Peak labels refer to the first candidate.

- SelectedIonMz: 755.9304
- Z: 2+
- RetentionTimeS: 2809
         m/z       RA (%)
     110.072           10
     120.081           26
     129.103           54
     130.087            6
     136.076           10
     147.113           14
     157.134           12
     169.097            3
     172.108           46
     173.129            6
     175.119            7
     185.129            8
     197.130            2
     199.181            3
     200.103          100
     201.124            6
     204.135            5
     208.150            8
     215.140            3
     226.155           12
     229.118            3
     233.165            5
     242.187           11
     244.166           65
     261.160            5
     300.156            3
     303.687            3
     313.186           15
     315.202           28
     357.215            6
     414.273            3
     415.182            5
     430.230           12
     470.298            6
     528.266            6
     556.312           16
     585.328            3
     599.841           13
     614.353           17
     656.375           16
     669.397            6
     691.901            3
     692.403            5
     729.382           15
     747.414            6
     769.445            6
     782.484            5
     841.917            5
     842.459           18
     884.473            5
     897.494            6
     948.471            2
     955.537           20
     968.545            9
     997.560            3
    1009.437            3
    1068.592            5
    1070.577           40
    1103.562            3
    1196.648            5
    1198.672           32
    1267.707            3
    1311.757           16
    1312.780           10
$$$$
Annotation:
y1-H2O	129.10
y1-NH3	130.09
y1	147.11
internal AI-CO	157.13
internal AP	169.10
a2	172.11
internal AI	185.13
b2	200.10
internal DL-CO	201.12
y2-H2O	226.16
internal DL	229.12
internal IK	242.19
y2	244.17
internal LDA	300.16
b3	313.19
y3	315.20
internal IKD	357.22
internal DAID	415.18
y4	430.23
internal IKDL	470.30
b5	556.31
y11^2	599.84
y6	614.35
y12^2	656.38
b6	669.40
y13^2	691.90
y13^2+i	692.40
y7	729.38
p-NH3^2	747.41
b7	782.48
y8	842.46
b8	897.49
y9	955.54
b9	968.55
y10	1070.58
b11	1196.65
y11	1198.67
b12	1267.71
y12	1311.76
Candidate: [+57.0215]-AAIKDLLDAIDAPK
Probability correct: 0.85
PTMs: carbamidomethylation on the N-terminus; Elemental formula: C67H115N17O22; Monoisotopic mass: 1509.8403 Da; Backbone bonds with an ion: 13 of 13; Observed mass: 1509.846 Da; Stretches of unproven order: none

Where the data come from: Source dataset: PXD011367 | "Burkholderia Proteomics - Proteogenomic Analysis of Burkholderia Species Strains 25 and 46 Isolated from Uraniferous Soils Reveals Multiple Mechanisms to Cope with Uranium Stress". Organism of origin: Burkholderia sp. H5.7(2011). The sample: strain: SRS-46; genome: SAMN08567954; material: cells; treatment: uranyl nitrate; dose: 1000 µM uranium; time: 1 day; medium: 4 M medium with 0.04% yeast extract. Digestion: trypsin. Data acquired on Q Exactive.